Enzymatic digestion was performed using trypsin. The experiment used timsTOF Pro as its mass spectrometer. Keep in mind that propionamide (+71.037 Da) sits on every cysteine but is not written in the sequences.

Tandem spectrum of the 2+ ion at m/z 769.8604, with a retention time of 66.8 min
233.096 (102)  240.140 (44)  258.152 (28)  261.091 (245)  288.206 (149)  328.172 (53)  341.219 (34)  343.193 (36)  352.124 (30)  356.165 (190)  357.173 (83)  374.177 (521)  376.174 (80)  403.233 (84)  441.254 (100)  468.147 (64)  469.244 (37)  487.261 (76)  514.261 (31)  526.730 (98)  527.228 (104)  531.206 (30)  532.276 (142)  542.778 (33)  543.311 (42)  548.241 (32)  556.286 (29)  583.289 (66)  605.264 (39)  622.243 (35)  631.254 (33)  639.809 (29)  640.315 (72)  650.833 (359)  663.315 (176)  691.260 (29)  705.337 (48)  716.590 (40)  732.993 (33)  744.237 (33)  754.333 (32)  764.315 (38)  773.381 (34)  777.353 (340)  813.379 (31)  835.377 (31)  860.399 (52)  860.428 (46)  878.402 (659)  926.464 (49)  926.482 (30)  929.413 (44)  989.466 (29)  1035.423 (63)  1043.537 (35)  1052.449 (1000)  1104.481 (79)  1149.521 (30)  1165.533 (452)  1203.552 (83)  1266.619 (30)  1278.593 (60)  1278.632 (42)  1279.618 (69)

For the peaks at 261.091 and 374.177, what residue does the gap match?
Here the gap is 113.086, a match for leucine or isoleucine (L/I) with its residue mass of 113.084.

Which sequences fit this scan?
EMLICTNMEDLR (99%)

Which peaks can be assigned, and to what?
- a2+, 233.096
- b2+, 261.091
- y2+, 288.206
- b3-H2O+, 356.165
- b3+, 374.177
- y3+, 403.233
- b4-H2O+, 469.244
- b4+, 487.261
- y4-H2O+, 514.261
- y8++, 526.730
- y8++ isotope, 527.228
- y4+, 532.276
- y10++, 639.809
- y5+, 663.315
- y11++, 705.337
- y6+, 777.353
- y7-H2O+, 860.399
- y7+, 878.402
- y8-NH3+, 1035.423
- y8+, 1052.449
- y9+, 1165.533
- y10+, 1278.632

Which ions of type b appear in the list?
b2, b3 and b4.

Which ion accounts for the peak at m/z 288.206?
m/z 288.206 is y2+: the last 2 residues (LR), charge 1+.

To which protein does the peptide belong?
Septin-10 (SEPTIN10, Q9P0V9), residues 300 to 311.

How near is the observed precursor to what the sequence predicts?
Taking 769.8542 as the calculated m/z, the error equals +8.0 ppm.